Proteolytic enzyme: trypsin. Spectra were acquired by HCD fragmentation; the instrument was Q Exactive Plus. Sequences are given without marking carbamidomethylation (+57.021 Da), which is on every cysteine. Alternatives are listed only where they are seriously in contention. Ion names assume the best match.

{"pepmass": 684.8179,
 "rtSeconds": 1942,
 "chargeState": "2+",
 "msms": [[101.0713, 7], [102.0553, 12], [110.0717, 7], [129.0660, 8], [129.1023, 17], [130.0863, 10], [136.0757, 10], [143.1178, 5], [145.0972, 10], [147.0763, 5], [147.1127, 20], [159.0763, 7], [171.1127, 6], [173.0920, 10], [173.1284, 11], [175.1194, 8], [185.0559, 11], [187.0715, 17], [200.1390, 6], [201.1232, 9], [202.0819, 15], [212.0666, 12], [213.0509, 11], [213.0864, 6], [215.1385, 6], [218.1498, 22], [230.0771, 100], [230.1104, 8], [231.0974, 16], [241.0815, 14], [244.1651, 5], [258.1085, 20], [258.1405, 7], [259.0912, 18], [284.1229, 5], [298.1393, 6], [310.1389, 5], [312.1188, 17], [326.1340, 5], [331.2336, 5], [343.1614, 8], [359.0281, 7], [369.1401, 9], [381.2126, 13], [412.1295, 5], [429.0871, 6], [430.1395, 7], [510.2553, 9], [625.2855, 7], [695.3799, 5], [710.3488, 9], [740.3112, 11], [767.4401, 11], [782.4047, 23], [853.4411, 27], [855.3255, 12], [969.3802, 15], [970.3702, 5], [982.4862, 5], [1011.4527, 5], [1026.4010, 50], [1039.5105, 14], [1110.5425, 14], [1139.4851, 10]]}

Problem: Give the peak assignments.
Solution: y1 147.1127; y2 218.1498; y3 331.2336; y7 782.4047; y8 853.4411; y9 982.4862; y10 1039.5105; y11 1110.5425; b2 259.0912; y1-H2O 129.1023; y1-NH3 130.0863; y2-H2O 200.1390; y2-NH3 201.1232; b2-H2O 241.0815; b3-H2O 312.1188; b4-H2O 369.1401; a1 102.0553; a2 231.0974; int(EAG) 258.1085; Y immonium 136.0757

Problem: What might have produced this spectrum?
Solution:
1) EEAGEASNSYLAK 99%